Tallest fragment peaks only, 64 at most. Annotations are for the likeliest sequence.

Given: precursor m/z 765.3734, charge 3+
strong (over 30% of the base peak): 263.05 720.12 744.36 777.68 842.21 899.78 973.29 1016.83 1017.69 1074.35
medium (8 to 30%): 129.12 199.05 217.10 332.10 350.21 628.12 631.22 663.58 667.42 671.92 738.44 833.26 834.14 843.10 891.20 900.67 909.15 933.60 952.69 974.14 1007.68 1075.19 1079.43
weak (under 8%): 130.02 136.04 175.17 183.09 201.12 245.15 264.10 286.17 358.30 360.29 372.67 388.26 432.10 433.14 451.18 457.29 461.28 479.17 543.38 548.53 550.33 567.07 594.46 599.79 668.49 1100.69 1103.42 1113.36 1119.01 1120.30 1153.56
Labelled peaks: y3 432.10, y3++ 217.10, y5 631.22, y6 744.36, y6++ 372.67, y11++ 628.12, y12++ 663.58, y13++ 720.12, y14++ 777.68, y15++ 842.21, y16++ 899.78, y17++ 973.29, y18++ 1016.83, b2 263.05, b3 350.21, y1-H2O 129.12, y2-NH3 286.17, y18-H2O++ 1007.68, b2-H2O 245.15, b3-H2O 332.10, b4-H2O 479.17, y19++ or b19++ 1074.35
Best hit: M[Oxidation]DSFDEDLARPSGLLAQERK - 0.99
Precursor mass error: -1.1 ppm | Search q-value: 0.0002 | Source protein: Thyroid hormone receptor-associated protein 3 (THRAP3, Q9Y2W1) | Organism: Homo sapiens | Order not shown by the fragments: M1-D2, R10-L14, A16-Q17, E18-K20

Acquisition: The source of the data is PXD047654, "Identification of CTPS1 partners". The sample was prepared from Homo sapiens. Conditions of this sample: strain: HEK293T; material: cells; extract: GFP-Trap immunoprecipitate, on-bead tryptic digest. The digest was prepared with trypsin. Acquisition: HCD on Orbitrap Fusion. Fragment masses are of low resolution, good to about 0.5 m/z.